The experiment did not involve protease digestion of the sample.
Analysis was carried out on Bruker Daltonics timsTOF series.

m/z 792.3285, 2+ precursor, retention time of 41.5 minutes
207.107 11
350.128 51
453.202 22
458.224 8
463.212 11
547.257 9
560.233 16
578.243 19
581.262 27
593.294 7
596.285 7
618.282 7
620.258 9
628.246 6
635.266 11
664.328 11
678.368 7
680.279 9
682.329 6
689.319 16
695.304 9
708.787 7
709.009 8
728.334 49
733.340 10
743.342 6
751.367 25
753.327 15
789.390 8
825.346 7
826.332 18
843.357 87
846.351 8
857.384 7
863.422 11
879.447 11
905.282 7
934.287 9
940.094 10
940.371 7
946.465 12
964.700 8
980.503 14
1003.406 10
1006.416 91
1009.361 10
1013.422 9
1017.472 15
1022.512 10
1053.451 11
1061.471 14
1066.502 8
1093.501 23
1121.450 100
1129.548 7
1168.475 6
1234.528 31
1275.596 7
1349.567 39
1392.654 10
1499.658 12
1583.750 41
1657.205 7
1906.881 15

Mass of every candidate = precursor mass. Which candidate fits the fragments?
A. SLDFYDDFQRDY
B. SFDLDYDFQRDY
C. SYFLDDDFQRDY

It's B: SFDLDYDFQRDY. Counting the matched b and y ions gives 7 for A, 12 for B and 5 for C.

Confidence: 0.99
Identified fragments: 453.202 (y3), 581.262 (y4), 728.334 (y5), 843.357 (y6), 1006.416 (y7), 1121.450 (y8), 1234.528 (y9), 1349.567 (y10), 350.128 (b3), 463.212 (b4), 578.243 (b5), 1003.406 (b8), 825.346 (y6-H2O), 826.332 (y6-NH3), 560.233 (b5-H2O), 635.266 (b10-H2O 2+), 207.107 (a2), 547.257 (internal DFQR)